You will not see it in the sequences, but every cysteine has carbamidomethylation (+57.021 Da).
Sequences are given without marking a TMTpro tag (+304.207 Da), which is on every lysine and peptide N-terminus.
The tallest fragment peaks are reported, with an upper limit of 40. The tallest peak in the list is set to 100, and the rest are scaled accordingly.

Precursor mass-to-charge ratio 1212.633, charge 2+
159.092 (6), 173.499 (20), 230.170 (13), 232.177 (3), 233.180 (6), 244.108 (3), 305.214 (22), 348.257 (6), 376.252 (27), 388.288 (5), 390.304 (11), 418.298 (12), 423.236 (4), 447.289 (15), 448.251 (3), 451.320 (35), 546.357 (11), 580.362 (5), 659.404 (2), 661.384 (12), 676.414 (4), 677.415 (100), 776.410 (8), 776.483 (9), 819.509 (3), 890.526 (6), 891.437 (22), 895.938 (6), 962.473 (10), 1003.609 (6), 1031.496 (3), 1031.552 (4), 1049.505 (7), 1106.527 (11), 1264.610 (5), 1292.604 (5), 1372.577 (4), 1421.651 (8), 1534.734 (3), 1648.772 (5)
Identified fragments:
  451.320 y1 +K
  580.362 y2 +E
  677.415 y3 +P
  776.483 y4 +V
  890.526 y5 +N
  1003.609 y6 +L
  376.252 b1 +A
  447.289 b2 +A
  546.357 b3 +V
  661.384 b4 +D
  776.410 b5 +D
  891.437 b6 +D
  962.473 b7 +A
  1049.505 b8 +S
  1106.527 b9 +G
  1292.604 b10 +W
  1421.651 b11 +E
  1534.734 b12 +L
  1648.772 b13 +N
  659.404 y3-H2O
  1031.496 b8-H2O
  348.257 a1
  1264.610 a10
  244.108 internal-GW
  159.092 Imm-W
  305.214 tag ion
Proposed sequence: AAVDDDASGWELNVPEK
Estimated probability: 0.99
Next best: -
Monoisotopic mass: 2423.2466 Da | Matched intensity: 78% | Precursor neutral mass: 2423.251 Da

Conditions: The specimen is from Rattus norvegicus. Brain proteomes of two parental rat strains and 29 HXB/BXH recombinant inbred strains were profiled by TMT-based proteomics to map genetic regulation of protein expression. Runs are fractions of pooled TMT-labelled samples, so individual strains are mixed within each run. Recorded for this sample: material: whole brain. Proteins were subjected to digestion with trypsin. Tandem mass spectra were obtained on Orbitrap Fusion by means of HCD fragmentation.